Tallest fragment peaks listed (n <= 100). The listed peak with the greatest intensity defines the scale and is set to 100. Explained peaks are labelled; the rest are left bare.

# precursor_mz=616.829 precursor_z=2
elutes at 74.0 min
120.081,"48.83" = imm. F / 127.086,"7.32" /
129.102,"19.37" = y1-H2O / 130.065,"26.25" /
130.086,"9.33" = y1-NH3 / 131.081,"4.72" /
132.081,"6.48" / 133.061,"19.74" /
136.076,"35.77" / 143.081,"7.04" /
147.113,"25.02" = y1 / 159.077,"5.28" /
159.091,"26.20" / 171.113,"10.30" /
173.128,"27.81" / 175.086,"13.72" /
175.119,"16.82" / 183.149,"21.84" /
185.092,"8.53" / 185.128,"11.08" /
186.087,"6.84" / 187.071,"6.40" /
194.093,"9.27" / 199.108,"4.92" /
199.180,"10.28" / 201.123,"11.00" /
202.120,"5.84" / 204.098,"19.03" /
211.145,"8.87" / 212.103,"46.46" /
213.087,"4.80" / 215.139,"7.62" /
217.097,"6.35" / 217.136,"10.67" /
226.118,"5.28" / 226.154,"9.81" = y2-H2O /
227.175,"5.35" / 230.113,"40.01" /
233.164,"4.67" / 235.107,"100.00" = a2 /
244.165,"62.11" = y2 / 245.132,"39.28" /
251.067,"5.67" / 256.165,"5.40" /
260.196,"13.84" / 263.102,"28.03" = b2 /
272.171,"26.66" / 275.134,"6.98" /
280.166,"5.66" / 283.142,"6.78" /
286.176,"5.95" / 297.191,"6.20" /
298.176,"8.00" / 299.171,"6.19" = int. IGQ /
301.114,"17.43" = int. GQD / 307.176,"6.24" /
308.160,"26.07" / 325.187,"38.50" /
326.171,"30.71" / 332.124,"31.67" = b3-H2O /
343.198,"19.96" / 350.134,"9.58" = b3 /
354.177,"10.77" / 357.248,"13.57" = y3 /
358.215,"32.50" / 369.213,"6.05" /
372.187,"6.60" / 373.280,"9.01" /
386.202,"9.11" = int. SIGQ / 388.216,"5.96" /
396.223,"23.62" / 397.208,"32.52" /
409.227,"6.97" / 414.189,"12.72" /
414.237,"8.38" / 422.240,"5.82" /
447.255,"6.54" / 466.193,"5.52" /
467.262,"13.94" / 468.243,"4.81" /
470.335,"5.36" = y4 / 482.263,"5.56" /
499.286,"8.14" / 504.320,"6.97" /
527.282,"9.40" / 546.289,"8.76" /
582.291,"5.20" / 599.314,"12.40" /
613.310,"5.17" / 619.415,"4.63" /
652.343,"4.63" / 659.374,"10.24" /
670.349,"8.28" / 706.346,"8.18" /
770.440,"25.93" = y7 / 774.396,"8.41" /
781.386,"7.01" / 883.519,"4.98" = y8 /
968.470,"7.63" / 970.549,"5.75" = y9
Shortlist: {"DFSIGQDILPK": 0.99}
Mods: none | Elemental formula: C56H89N13O18 | Theoretical neutral mass: 1231.6449 Da | Share of listed intensity explained: 30% | Protein's organism: Salpingoeca rosetta

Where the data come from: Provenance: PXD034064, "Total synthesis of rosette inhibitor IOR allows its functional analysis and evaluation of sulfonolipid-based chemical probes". The study examines the function and protein binding partners of the bacterial sulfonolipid IOR-1A, an inhibitor of rosette formation in the choanoflagellate Salpingoeca rosetta. Synthetic photoaffinity IOR probes were applied to live cells or lysates of S. rosetta and of the bacteria Algoriphagus machipongonensis and Echinicola pacifica. After UV crosslinking, probe-bound proteins were enriched and identified by chemical proteomics. For digestion, trypsin was used.